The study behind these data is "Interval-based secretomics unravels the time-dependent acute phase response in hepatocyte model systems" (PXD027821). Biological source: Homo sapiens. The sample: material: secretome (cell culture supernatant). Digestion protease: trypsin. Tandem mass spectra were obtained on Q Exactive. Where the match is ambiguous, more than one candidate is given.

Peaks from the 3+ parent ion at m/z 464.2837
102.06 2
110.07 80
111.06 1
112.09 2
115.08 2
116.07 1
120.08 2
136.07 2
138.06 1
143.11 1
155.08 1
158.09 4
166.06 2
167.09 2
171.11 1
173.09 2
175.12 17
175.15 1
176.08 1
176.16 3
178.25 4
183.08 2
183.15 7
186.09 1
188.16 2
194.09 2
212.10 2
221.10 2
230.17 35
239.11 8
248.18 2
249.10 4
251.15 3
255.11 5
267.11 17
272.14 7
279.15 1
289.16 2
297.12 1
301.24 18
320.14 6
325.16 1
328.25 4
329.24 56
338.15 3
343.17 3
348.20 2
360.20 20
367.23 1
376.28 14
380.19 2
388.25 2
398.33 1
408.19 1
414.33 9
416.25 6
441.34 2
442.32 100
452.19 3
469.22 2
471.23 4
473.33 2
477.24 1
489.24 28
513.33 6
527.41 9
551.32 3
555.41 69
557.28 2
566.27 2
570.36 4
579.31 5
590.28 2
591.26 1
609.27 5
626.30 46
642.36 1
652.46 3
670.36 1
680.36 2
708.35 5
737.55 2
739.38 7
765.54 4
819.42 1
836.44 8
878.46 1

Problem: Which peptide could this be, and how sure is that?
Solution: (+229.16)-VLIPIHEANR, 0.99

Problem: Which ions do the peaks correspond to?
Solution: 102.06: immonium E; 110.07: immonium H; 112.09: immonium R-NH3; 158.09: y1-NH3; 175.12: y1; 186.09: AN internal; 230.17: cleaved tag; 239.11: HE-CO internal; 249.10: HE-H2O internal; 251.15: IH internal; 267.11: HE internal; 272.14: y2-NH3; 289.16: y2; 301.24: a1; 320.14: HEA-H2O internal; 329.24: b1; 338.15: HEA internal; 343.17: y3-NH3; 348.20: PIH internal; 360.20: y3; 380.19: IHE internal; 414.33: a2; 442.32: b2; 452.19: HEAN internal; 471.23: y4-H2O; 477.24: PIHE internal; 489.24: y4; 527.41: a3; 555.41: b3; 609.27: y5-NH3; 626.30: y5; 652.46: b4; 737.55: a5; 739.38: y6; 765.54: b5; 819.42: y7-NH3; 836.44: y7

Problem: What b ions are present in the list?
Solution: b1, b2, b3, b4 and b5.

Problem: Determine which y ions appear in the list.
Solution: y1, y2, y3, y4, y5, y6 and y7.

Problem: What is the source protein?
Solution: Dedicator of cytokinesis protein 7 (DOCK7, Q96N67), residues 1800 to 1809.

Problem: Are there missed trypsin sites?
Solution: Missed cleavages: none.